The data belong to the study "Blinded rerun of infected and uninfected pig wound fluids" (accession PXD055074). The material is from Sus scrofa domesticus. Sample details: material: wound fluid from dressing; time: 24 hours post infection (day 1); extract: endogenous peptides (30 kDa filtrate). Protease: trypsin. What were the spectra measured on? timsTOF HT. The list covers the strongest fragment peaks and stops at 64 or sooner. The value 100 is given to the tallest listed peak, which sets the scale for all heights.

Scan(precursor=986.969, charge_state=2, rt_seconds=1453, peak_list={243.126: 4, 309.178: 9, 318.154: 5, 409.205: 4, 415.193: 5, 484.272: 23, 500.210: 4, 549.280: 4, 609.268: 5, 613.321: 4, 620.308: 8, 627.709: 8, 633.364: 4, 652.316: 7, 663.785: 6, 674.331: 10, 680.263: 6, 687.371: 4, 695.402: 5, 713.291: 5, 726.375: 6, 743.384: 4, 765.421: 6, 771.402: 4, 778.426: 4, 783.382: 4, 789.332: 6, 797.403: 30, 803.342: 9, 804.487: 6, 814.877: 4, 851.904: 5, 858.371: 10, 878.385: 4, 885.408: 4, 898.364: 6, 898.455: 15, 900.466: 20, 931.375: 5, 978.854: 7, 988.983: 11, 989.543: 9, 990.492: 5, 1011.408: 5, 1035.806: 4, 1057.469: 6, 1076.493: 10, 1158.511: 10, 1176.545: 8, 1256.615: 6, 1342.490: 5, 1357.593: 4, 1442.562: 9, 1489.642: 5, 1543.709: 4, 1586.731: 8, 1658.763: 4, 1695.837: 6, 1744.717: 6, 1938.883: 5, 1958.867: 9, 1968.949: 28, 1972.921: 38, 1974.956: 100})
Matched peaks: y5 at 484.272, y6 at 613.321, y8 at 797.403, y9 at 898.455, b13 at 1176.545, b16 at 1489.642, b17 at 1586.731, b12-H2O at 1057.469, b13-H2O at 1158.511
First choice: GSVDTGPSSSLSTPSEPLSPA
Estimated confidence: toss-up, 55%
Not ruled out: none in contention